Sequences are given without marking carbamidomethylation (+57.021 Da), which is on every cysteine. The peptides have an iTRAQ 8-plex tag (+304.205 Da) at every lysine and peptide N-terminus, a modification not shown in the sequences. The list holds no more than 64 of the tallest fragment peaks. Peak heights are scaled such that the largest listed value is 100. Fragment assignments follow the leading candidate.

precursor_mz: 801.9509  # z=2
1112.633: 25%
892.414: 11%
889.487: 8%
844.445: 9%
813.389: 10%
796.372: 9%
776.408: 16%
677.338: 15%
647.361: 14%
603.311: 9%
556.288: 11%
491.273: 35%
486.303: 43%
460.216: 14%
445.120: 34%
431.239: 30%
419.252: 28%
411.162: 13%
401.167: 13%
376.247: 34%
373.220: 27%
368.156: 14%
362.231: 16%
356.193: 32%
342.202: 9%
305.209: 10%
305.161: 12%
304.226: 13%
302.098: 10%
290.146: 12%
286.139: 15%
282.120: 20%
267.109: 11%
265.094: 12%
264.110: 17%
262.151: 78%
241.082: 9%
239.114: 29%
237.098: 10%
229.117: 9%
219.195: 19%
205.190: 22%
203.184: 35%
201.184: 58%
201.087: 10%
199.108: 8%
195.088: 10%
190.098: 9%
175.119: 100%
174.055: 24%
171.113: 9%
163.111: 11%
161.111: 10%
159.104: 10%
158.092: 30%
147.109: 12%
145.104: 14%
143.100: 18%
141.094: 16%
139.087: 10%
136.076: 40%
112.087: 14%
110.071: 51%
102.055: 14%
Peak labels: 175.12 y1; 373.22 y3; 486.30 y4; 1112.63 y10; 376.25 b1; 491.27 b2; 677.34 b4; 776.41 b5; 889.49 b6; 158.09 y1-17; 356.19 y3-17; 286.14 GEV internal; 302.10 N(+0.98)GE internal; 342.20 EVI internal; 401.17 N(+0.98)GEV internal; 102.06 imm(E); 112.09 imm(R-17); 305.21 whole tag
Suggested sequence: AN(+0.98)GEVIVEIPTR
Match confidence: confident, 99%
Chemical formula: C63[13C]7H119N18[15N]O23 | Calculated monoisotopic mass: 1601.8931 Da | Share of listed intensity explained: 35% | Bond coverage: 8 of 11 | Protein: Neuroendocrine convertase 1 (Pcsk1, P28840) | Neutral mass: 1601.887 Da | Order not shown by the fragments: G3-E4, V7-E8, P10-T11

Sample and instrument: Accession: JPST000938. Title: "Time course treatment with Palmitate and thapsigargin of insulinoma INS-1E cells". The analysed material came from Rattus rattus. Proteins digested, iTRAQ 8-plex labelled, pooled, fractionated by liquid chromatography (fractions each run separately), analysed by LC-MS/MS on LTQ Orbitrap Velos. Experimental condition: material: INS-1E insulinoma cells; strain: INS-1E. Peptides were produced with trypsin as the protease. Fragmentation by HCD; spectra measured on LTQ Orbitrap Velos.